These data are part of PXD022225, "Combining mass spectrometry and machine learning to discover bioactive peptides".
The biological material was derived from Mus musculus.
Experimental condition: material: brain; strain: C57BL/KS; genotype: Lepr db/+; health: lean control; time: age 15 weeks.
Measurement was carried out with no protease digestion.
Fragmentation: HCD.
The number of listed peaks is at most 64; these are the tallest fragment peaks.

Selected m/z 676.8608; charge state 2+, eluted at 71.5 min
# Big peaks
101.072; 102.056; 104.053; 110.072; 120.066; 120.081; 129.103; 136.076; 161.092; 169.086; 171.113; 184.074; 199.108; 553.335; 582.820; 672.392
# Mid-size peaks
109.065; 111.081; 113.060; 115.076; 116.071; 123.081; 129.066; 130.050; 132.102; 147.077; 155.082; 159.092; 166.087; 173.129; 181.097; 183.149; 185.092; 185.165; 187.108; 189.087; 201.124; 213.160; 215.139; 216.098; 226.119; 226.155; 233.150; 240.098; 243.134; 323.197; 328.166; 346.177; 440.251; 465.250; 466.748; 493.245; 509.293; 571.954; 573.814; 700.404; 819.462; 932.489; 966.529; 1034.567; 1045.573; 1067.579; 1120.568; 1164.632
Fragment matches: y1-18 at 102.06 | y1 at 120.07 | immonium F at 120.08 | a2 at 161.09 | b2 at 189.09 | y2-18 at 215.14 | y2 at 233.15 | PTF-18 internal at 328.17 | PTF internal at 346.18 | PKDV internal at 440.25 | PTFF internal at 493.25 | PKDVL internal at 553.34 | y10-18(2+) at 573.81 | y10(2+) at 582.82 | y6 at 672.39 | y7 at 819.46 | y8 at 966.53 | y9 at 1067.58 | b10 at 1120.57 | y10 at 1164.63
Assignment: TSPTFFPKDVLT
Probability correct: 0.99
Could also be: none
Molecular formula: C64H97N13O19; Calculated mass: 1351.7024 Da; Precursor mass error: +3.5 ppm; Intensity explained: 37%; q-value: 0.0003; Taxon: Mus musculus; Residues the ladder does not order: T1-S2, P7-V10